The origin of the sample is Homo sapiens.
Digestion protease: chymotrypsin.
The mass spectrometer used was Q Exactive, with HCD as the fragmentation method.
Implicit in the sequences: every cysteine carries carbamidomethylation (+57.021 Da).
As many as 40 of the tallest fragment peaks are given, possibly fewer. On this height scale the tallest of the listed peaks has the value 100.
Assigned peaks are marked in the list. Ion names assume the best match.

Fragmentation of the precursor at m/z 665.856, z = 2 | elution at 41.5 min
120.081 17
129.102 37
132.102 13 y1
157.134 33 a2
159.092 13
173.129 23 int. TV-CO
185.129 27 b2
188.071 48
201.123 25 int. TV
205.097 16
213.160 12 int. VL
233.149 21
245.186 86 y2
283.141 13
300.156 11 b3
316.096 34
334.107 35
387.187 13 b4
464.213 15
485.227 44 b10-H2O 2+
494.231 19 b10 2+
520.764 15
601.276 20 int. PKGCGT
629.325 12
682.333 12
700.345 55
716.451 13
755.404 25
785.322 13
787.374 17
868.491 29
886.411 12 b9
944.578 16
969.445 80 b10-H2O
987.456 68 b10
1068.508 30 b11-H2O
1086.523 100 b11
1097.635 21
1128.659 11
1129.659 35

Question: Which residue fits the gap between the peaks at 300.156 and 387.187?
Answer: Delta = 87.031; match: serine (S) (residue mass 87.032).

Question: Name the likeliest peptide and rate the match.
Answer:
* ALDSPKGCGTVLL [99%]

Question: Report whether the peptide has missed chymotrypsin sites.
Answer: Yes: after L2 and L12 (2 in all).